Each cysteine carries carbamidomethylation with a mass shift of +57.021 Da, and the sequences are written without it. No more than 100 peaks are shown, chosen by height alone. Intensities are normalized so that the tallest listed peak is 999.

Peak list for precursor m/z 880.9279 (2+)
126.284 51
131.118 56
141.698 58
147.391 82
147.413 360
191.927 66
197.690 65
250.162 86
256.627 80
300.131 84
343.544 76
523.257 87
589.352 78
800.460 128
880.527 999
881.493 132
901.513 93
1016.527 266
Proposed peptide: GNQATCIDTPNSLEIK 0.90
Modifications: only the fixed ones | Formula: C72H121N21O28S | Calculated monoisotopic mass: 1759.8411 Da | Precursor mass error: +0.1 ppm | Bonds covered: 5 of 15 | Source protein: Uncharacterized protein LOC113505174 isoform X1 (LOC113505174, A0A7E5WTD8) | Species: Trichoplusia ni | Precursor neutral mass: 1759.841 Da | Residues the ladder does not order: G1-Q3, A4-I7, P10-N11, S12-K16
Identified fragments: y9 at 1016.53, y7 at 800.46, y8 at 901.51, b3 at 300.13, y5 at 589.35

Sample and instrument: The study's record names Spodoptera frugiperda and Trichoplusia ni. Sample details: strain: High Five; material: cells; extract: tryptic peptides, high pH reversed-phase prefractionated; method: MaxQuant Andromeda peak list, HCD FTMS. For digestion, trypsin was used. Charge deconvolution was applied to those fragments whose charge was readable.